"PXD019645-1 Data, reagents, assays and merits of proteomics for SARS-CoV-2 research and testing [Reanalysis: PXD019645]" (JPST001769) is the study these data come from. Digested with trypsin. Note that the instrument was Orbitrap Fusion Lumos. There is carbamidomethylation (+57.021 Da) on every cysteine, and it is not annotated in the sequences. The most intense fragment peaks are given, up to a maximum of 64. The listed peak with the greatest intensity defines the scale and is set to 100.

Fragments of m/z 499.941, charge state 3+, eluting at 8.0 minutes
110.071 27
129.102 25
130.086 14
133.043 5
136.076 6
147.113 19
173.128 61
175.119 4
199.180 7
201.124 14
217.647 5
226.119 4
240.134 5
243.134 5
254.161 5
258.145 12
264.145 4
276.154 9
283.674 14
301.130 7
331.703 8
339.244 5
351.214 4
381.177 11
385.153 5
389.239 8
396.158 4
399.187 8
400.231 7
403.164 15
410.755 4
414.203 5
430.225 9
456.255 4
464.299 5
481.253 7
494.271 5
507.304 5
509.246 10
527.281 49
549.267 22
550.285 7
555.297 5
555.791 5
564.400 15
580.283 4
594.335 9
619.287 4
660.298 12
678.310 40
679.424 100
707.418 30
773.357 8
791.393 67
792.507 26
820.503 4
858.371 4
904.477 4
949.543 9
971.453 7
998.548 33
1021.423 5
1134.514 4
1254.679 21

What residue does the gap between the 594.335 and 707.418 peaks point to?
The gap amounts to 113.083; the matching residue is leucine or isoleucine (L/I) at residue mass 113.084.

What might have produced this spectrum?
DKRPPILECLEK (almost certain)

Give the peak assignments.
679.424  a(6)
791.393  y(6)
678.310  y(5)
707.418  b(6)
792.507  a(7)
129.102  y(1)-H2O
549.267  y(4)
1254.679  y(10)
147.113  y(1)
403.164  internal-LEC
130.086  y(1)-NH3
660.298  y(5)-H2O
258.145  y(2)-H2O
949.543  b(8)
594.335  b(5)
276.154  y(2)
389.239  y(3)
400.231  b(3)
133.043  immonium C(cam)
555.297  b(9)^2+
385.153  internal-LEC-H2O
494.271  prec-NH3^3+
464.299  internal-RPPI
820.503  b(7)
410.755  b(7)^2+
351.214  internal-RPP
904.477  y(7)
226.119  b(2)-H2O